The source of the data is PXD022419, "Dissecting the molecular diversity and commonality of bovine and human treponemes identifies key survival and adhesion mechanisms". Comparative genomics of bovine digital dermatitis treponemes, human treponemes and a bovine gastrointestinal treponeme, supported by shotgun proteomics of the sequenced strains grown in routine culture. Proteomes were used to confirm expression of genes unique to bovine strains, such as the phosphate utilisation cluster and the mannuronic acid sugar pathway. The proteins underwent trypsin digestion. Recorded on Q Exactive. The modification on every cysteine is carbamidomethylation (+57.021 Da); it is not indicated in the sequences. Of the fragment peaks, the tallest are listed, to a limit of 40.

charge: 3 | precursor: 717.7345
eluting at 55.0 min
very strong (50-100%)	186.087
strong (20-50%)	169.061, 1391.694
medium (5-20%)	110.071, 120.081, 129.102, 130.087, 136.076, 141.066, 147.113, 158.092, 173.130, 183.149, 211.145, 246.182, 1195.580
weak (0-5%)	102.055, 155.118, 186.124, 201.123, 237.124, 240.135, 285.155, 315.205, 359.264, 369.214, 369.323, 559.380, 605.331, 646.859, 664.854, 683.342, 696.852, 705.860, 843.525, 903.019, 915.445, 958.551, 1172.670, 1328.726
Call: ANVPLISM[+15.9949]HTLDNGITVIVK, probability 0.90
Bonds covered: 9 of 19; Protein match: Peptidase M16 domain-containing protein (TPE_0594, S5ZSN0); Position in protein: 40-59; Neutral mass: 2150.182 Da; Residues the ladder does not order: A1-N2, P4-H9, T10-L11, N13-I15, T16-V17
Annotation:
147.113  y1 +K
246.182  y2 +V
359.264  y3 +I
559.380  y5 +TV
843.525  y8 +NGI
958.551  y9 +D
1172.670  y11 +TL
186.087  b2 +AN
285.155  b3 +V
129.102  y1-H2O
130.087  y1-NH3
646.859  y12-NH3++
169.061  b2-NH3
158.092  a2
173.130  internal IS-CO
183.149  internal PL-CO
201.123  internal IS
211.145  internal PL
110.071  immonium H